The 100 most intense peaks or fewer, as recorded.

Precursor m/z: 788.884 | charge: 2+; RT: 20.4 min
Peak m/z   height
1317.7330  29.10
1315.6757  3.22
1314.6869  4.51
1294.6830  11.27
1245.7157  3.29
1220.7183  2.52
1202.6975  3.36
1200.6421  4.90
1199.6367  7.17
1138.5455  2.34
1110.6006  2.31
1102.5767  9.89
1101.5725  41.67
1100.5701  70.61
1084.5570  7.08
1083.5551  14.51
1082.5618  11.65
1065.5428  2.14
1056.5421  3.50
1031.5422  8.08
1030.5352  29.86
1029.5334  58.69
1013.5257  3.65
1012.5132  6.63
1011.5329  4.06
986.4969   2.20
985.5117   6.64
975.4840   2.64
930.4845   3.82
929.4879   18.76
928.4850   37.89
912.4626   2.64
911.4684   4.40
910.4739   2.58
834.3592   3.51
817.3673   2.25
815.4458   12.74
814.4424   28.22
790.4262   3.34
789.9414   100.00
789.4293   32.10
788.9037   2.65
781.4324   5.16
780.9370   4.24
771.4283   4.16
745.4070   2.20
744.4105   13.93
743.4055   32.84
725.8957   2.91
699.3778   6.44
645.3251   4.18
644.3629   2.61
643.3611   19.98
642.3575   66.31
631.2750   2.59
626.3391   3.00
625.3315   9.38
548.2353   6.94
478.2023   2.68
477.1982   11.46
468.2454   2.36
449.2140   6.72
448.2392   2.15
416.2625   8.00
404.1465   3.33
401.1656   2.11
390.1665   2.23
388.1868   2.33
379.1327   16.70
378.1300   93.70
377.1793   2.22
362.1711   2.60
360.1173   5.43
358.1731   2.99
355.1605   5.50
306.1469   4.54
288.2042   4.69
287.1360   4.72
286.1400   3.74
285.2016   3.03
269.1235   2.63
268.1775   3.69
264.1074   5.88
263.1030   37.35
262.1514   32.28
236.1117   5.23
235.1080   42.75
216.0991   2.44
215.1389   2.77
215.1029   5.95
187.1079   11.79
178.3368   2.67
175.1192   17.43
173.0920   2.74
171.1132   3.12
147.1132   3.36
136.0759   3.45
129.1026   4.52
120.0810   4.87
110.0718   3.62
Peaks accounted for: [(175.12, "y1 +R"), (288.20, "y2 +L"), (416.26, "y3 +Q"), (642.36, "y5 +PE"), (743.41, "y6 +T"), (814.44, "y7 +A"), (928.49, "y8 +N"), (1029.53, "y9 +T"), (1100.57, "y10 +A"), (1199.64, "y11 +V"), (263.10, "b2 +DF"), (378.13, "b3 +D"), (477.20, "b4 +V"), (548.24, "b5 +A"), (834.36, "b8 +TNA"), (625.33, "y5-17"), (910.47, "y8-18"), (1012.51, "y9-17"), (1082.56, "y10-18"), (360.12, "b3-18"), (631.28, "b6-18"), (235.11, "a2"), (171.11, "int. VA"), (173.09, "int. AT"), (187.11, "int. DV-28"), (215.10, "int. DV"), (216.10, "int. TN"), (269.12, "int. ATN-18"), (286.14, "int. DVA"), (287.14, "int. ATN"), (355.16, "int. PEQ"), (358.17, "int. ATNA"), (362.17, "int. FDV"), (468.25, "int. PEQL"), (120.08, "imm F"), (236.11, "a2 13C"), (264.11, "b2 13C"), (379.13, "b3 13C"), (478.20, "b4 13C"), (626.34, "y5-17 13C"), (643.36, "y5 13C"), (644.36, "y5 13C2"), (744.41, "y6 13C"), (745.41, "y6 13C2"), (815.45, "y7 13C"), (929.49, "y8 13C"), (930.48, "y8 13C2"), (1013.53, "y9-17 13C"), (1030.54, "y9 13C"), (1031.54, "y9 13C2"), (1101.57, "y10 13C"), (1102.58, "y10 13C2"), (1200.64, "y11 13C")]
Top hit: DFDVATNATPEQLR (99%)
Intensity explained: 69%; Bonds covered: 11 of 13; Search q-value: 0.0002; Residues whose order the peaks leave open: D1-F2, P10-E11

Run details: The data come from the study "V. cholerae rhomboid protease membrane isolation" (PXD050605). The analysed material came from Vibrio cholerae O1 biovar El Tor str. N16961. Sample conditions: strain: N16961; material: membrane fraction; fraction: gel band 10. Proteins were subjected to digestion with trypsin. Note that the instrument was Orbitrap Fusion Lumos.